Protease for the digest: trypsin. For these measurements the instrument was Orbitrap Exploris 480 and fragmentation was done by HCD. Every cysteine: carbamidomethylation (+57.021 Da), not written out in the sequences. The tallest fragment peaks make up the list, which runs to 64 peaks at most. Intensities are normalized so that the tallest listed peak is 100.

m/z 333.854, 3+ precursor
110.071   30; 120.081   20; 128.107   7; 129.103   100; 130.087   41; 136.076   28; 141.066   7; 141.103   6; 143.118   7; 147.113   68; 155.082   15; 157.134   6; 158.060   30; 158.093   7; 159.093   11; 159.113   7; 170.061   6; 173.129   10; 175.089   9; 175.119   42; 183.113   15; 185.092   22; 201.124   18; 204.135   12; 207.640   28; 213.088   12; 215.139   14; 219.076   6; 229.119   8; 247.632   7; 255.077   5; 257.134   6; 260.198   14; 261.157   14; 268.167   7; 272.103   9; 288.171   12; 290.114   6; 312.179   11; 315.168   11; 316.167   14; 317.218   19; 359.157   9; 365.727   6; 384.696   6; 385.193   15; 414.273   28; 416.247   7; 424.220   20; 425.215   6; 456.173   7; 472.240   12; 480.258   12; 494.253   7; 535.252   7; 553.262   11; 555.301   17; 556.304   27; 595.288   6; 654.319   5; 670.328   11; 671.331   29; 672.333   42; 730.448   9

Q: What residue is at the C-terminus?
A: Lysine (K)

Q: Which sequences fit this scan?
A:
1. IKDDNPGLK, probability 99%

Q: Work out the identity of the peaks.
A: 129.103 [y(1)-H2O], 130.087 [y(1)-NH3], 147.113 [y(1)], 159.113 [y(3)^2], 207.640 [y(4)^2], 260.198 [y(2)], 268.167 [internal PGL], 317.218 [y(3)], 359.157 [internal KDD], 414.273 [y(4)], 472.240 [b(4)]

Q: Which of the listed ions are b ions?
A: b4.